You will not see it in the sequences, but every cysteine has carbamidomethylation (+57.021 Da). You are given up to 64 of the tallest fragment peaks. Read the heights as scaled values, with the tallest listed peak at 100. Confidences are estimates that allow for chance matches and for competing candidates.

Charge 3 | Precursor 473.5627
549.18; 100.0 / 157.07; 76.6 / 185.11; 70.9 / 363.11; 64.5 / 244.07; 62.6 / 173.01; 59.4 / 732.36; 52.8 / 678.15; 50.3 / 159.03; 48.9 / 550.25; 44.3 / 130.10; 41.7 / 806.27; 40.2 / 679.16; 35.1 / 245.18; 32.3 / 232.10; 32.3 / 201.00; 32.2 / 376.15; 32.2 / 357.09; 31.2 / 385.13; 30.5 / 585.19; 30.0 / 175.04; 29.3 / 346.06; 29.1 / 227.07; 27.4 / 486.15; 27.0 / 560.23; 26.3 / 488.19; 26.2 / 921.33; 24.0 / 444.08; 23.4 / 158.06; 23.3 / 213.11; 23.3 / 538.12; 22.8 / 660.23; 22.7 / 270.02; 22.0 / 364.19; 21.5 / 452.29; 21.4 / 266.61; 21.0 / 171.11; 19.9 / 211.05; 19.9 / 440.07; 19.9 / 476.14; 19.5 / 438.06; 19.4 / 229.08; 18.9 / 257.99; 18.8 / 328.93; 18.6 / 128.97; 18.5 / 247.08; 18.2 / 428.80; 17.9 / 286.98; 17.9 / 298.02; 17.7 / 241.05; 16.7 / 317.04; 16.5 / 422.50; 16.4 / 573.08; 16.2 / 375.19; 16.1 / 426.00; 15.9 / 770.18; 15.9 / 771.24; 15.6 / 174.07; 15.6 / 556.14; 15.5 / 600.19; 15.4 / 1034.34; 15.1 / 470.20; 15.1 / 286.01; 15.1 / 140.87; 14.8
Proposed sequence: AIEALDGAEWMGR, very strong, 99%
PTMs: none | Chemical formula: C61H95N17O20S | Calculated monoisotopic mass: 1417.6660 Da | Share of listed intensity explained: 42% | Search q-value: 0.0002 | Protein: RNA-binding region RNP-1 (Tery_4702, Q10VQ9) | Location: 58-70 | Observed mass: 1417.666 Da | Residues the ladder does not order: A1-I2, E3-A4
Peak assignments:
549.18	y4
157.07	a2 or y1-H2O
185.11	b2
363.11	y3
678.15	y5
159.03	Imm-W
550.25	y4 isotope
806.27	y7
232.10	y2
385.13	b4
175.04	y1
346.06	y3-NH3
921.33	y8
660.23	y5-H2O
364.19	y3 isotope
452.29	y8-H2O²⁺
375.19	y6²⁺
1034.34	y9
470.20	a5
286.01	a3

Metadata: This one is from Trichodesmium erythraeum IMS101. Sample details: strain: IMS101. Digest: trypsin. The mass spectrometer was Orbitrap Fusion. Fragment tolerance: 0.5 m/z.